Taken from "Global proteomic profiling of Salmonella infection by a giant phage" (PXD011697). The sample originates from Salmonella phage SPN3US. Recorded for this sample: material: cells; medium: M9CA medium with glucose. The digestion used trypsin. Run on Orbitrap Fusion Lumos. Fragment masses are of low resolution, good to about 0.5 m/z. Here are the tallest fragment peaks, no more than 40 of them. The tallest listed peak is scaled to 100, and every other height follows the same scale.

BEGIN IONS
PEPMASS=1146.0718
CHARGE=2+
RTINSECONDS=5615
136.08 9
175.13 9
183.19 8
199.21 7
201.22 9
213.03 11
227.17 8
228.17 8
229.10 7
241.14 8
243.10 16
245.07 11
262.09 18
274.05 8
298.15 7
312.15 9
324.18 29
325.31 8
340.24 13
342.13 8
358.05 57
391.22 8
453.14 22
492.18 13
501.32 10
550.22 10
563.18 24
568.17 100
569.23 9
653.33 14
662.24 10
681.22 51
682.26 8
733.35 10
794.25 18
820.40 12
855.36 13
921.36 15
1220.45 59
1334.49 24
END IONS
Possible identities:
1) (pyro)-QVLEDILYNPTTTSAVATESR (prob. 99%)
Mods: cyclisation to pyroglutamate on the N-terminus | Chemical formula: C99H159N25O37 | Calculated mass: 2290.1329 Da | Explained intensity: 69% | Protein match: Putative virion structural protein 23 (SPN3US_0245, G5DEY8) | Neutral mass: 2290.129 Da | Residues whose order the peaks leave open: Q1-L3, P10-T12
Ions assigned: 568.17 -> b5; 1220.45 -> y12; 681.22 -> b6; 324.18 -> b3; 1334.49 -> y13; 563.18 -> y5; 453.14 -> b4; 794.25 -> b7; 262.09 -> y2; 921.36 -> y9; 653.33 -> a6; 492.18 -> y4; 820.40 -> y8; 245.07 -> y2-17; 662.24 -> y6; 550.22 -> b5-18; 733.35 -> y7; 569.23 -> b5 M+1; 136.08 -> imm(Y); 175.13 -> y1; 682.26 -> b6 M+1; 391.22 -> y3